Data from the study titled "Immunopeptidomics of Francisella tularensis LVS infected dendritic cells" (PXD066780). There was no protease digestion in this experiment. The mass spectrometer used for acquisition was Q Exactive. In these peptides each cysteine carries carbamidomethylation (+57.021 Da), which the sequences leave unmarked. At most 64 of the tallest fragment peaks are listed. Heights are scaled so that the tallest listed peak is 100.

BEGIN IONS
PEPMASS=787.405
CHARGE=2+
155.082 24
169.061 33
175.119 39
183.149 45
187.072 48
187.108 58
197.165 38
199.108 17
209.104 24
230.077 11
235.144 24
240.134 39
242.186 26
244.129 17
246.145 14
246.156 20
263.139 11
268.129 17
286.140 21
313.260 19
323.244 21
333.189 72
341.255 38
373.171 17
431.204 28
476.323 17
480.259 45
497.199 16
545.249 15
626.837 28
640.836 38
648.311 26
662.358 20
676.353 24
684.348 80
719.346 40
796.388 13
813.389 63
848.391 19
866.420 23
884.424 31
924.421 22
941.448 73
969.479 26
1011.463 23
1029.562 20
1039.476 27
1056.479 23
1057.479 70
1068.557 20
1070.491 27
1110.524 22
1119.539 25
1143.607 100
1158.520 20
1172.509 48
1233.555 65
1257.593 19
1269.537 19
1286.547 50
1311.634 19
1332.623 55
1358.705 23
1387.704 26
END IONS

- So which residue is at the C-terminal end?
  That is glycine (G).

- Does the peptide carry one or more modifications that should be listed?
  The answer is no.

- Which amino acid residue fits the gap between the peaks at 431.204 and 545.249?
  Subtraction gives 114.045, which matches the residue mass of asparagine (N) (114.043).

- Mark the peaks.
  * 431.204 = y4
* 545.249 = y5 +N
* 884.424 = y8 +PEL
* 941.448 = y9 +G
* 1070.491 = y10 +E
* 1233.555 = y11 +Y
* 1332.623 = y12 +V
* 242.186 = b2 +KI
* 341.255 = b3 +V
* 1029.562 = b9
* 1143.607 = b10 +N
* 640.836 = b11++ +H
* 676.353 = b12++ +A
* 866.420 = y8-H2O
* 924.421 = y9-NH3
* 323.244 = b3-H2O
* 313.260 = a3

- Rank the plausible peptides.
  KIVYEGPELNHAFG
ID confidence: very high